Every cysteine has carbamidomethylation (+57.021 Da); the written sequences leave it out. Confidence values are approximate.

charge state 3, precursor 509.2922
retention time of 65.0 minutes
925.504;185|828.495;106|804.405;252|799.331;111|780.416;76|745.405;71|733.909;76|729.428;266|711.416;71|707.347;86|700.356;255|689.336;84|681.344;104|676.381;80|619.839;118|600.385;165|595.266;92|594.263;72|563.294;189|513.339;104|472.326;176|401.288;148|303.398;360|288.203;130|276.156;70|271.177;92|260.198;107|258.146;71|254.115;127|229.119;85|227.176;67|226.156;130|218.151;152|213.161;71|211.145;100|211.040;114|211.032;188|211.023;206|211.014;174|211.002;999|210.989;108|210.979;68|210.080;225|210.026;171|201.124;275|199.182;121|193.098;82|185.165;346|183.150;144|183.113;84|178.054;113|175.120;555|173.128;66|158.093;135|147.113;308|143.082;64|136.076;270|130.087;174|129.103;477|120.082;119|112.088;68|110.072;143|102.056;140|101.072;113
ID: RRQEQVEQAILR
Match probability: 99%
Close rivals: none
Formula: C63H112N24O20
Precursor error: +4.1 ppm
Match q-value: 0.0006
Order not shown by the fragments: R1-Q5
Fragment ions: 101.072 (immonium Q) | 102.056 (immonium E) | 112.088 (immonium R-17) | 158.093 (y1-17) | 175.120 (y1) | 271.177 (y2-17) | 288.203 (y2) | 401.288 (y3) | 472.326 (y4) | 563.294 (b9^2) | 600.385 (y5) | 619.839 (b10^2) | 676.381 (b11^2) | 681.344 (b5-17) | 711.416 (y6-18) | 729.428 (y6) | 780.416 (b6-17) | 828.495 (y7)

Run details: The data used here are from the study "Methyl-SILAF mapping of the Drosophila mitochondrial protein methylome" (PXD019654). organism=Drosophila melanogaster. The digest was prepared with trypsin. The fragments were produced by HCD.